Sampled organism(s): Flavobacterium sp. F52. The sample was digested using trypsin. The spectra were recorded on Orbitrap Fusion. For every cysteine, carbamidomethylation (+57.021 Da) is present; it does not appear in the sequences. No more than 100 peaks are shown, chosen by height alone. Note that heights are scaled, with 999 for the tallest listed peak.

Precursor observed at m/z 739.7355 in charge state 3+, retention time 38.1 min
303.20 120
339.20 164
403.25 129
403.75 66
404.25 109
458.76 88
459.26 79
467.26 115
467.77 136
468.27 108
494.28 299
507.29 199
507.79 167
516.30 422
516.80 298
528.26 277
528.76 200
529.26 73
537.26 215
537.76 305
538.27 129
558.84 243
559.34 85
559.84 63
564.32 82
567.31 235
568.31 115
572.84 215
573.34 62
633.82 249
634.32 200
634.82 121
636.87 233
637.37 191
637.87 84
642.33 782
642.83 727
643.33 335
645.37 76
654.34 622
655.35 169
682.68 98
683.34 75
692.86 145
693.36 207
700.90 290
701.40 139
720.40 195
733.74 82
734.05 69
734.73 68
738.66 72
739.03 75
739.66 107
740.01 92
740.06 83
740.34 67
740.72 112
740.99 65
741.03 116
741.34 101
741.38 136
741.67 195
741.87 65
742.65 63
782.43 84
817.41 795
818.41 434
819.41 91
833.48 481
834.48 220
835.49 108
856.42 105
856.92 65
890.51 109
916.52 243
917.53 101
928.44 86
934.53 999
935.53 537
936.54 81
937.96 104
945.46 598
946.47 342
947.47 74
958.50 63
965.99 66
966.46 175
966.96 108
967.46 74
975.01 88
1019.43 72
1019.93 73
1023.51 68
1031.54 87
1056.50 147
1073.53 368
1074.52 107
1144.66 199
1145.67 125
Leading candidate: GVLLEHAITPIQQYSYTVGK
Estimated confidence: 0.99
Elemental formula: C102H161N25O30 | Calculated monoisotopic mass: 2216.1841 Da | Precursor mass error: +0.2 ppm | Backbone bonds with an ion: 10 of 19 | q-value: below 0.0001 | Observed mass: 2216.185 Da | Stretches of unproven order: G1-A7, Y16-T17, V18-K20
Matched peaks:
303.20 y3
339.20 int PIQ
458.76 b9-H2O²⁺
459.26 b9-H2O²⁺ isotope
467.26 int PIQQ
467.77 b9²⁺
468.27 b9²⁺ isotope
507.29 b10-H2O²⁺
507.79 b10-H2O²⁺ isotope
516.30 b10²⁺
516.80 b10²⁺ isotope
528.26 y9-H2O²⁺
528.76 y9-H2O²⁺ isotope
529.26 y9-H2O²⁺ 2nd isotope
537.26 y9²⁺
567.31 y5
572.84 b11²⁺
573.34 b11²⁺ isotope
633.82 y11-NH3²⁺
634.32 y11-NH3²⁺ isotope
634.82 y11-NH3²⁺ 2nd isotope
636.87 b12²⁺
637.37 b12²⁺ isotope
637.87 b12²⁺ 2nd isotope
642.33 y11²⁺
642.83 y11²⁺ isotope
643.33 y11²⁺ 2nd isotope
654.34 y6
655.35 y6 isotope
692.86 y12²⁺
693.36 y12²⁺ isotope
700.90 b13²⁺
701.40 b13²⁺ isotope
720.40 b7
733.74 p-H2O³⁺
782.43 b14²⁺
817.41 y7
818.41 y7 isotope
819.41 y7 2nd isotope
833.48 b8
834.48 b8 isotope
835.49 b8 2nd isotope
916.52 b9-H2O
917.53 b9-H2O isotope
928.44 y8-NH3
934.53 b9
935.53 b9 isotope
936.54 b9 2nd isotope
945.46 y8
946.47 y8 isotope
947.47 y8 2nd isotope
965.99 y17-NH3²⁺
1056.50 y9-NH3
1073.53 y9
1074.52 y9 isotope
1144.66 b11
1145.67 b11 isotope